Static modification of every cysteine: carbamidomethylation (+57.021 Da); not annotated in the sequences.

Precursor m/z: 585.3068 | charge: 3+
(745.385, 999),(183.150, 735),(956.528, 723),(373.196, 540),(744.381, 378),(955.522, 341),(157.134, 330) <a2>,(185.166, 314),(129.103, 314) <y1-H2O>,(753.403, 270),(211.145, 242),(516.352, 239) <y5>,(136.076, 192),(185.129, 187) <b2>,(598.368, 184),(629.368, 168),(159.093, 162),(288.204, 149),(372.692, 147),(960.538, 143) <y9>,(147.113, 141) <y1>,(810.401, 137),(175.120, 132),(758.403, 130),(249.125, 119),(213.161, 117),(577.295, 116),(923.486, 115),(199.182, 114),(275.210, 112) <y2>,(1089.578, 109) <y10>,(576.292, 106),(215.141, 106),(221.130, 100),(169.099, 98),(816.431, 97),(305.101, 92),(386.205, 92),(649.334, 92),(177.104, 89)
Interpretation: LAEGFFEDDTIAAVKK (90%)
PTMs: none; Formula: C80H124N18O26; Calculated monoisotopic mass: 1752.8934 Da; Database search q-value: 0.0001; Observed mass: 1752.899 Da; Order not shown by the fragments: L1-A2, E3-F6, D8-I11, A12-V14

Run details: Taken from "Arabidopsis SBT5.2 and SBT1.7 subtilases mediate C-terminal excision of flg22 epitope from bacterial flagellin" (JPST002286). Sample conditions: organism: Arabidopsis thaliana; strain: Columbia; material: submerged culture medium; genotype: wild type; medium: B5 liquid medium with 1% sucrose; extract: Lys-C/trypsin digest. enzyme=trypsin. Data were collected with HCD fragmentation on Q Exactive.